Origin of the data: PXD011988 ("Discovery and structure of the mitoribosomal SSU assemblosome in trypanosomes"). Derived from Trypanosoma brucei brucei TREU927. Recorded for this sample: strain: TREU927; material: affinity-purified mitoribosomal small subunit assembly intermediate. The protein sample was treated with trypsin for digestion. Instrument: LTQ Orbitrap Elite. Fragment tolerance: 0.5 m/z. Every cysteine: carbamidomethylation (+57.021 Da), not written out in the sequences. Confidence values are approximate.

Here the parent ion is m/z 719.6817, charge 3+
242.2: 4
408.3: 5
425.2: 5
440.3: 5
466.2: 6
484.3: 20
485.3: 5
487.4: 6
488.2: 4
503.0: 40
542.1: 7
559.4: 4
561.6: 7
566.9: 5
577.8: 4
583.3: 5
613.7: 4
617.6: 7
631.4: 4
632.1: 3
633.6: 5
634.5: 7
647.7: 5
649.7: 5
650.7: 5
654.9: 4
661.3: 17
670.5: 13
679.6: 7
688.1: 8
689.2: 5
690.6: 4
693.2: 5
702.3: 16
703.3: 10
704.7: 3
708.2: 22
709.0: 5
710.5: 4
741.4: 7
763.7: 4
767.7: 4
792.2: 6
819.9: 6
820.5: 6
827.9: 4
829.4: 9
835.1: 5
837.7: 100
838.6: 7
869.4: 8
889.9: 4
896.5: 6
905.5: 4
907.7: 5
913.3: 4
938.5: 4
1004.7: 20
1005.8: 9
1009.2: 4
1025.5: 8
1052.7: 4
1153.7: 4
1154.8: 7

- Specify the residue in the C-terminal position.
  Lysine, i.e. K.

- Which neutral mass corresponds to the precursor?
  A neutral mass of 2156.023 Da follows from (m/z − 1.00728) × 3.

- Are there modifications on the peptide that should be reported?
  No, none to report.

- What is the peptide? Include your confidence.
  TGPPMPTTLEQPSGEFPWGK, 0.99

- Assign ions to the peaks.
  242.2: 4 ?
408.3: 5 ?
425.2: 5 ?
440.3: 5 ?
466.2: 6 b5-H2O
484.3: 20 b5
485.3: 5 b5 13C
487.4: 6 y4
488.2: 4 ?
503.0: 40 y9^2+
542.1: 7 ?
559.4: 4 ?
561.6: 7 ?
566.9: 5 y10^2+
577.8: 4 ?
583.3: 5 ?
613.7: 4 ?
617.6: 7 ?
631.4: 4 y11^2+
632.1: 3 ?
633.6: 5 ?
634.5: 7 y5
647.7: 5 ?
649.7: 5 ?
650.7: 5 ?
654.9: 4 ?
661.3: 17 ?
670.5: 13 ?
679.6: 7 ?
688.1: 8 y12^2+
689.2: 5 ?
690.6: 4 ?
693.2: 5 ?
702.3: 16 ?
703.3: 10 ?
704.7: 3 ?
708.2: 22 ?
709.0: 5 ?
710.5: 4 ?
741.4: 7 ?
763.7: 4 ?
767.7: 4 ?
792.2: 6 ?
819.9: 6 ?
820.5: 6 y7
827.9: 4 ?
829.4: 9 ?
835.1: 5 ?
837.7: 100 y15^2+
838.6: 7 ?
869.4: 8 ?
889.9: 4 ?
896.5: 6 b9
905.5: 4 ?
907.7: 5 ?
913.3: 4 ?
938.5: 4 ?
1004.7: 20 y9
1005.8: 9 y9 13C
1009.2: 4 ?
1025.5: 8 b10
1052.7: 4 ?
1153.7: 4 b11
1154.8: 7 ?

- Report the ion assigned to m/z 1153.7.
  The peak at m/z 1153.7 comes from b11, that is, the first 11 residues (TGPPMPTTLEQ), charge 1+.

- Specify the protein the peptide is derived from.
  Uncharacterized protein (Tb11.01.7140, Q381N5), residues 237 to 256.

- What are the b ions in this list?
  b5, b9, b10 and b11.

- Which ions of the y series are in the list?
  y4, y5, y7, y9, y10, y11, y12 and y15.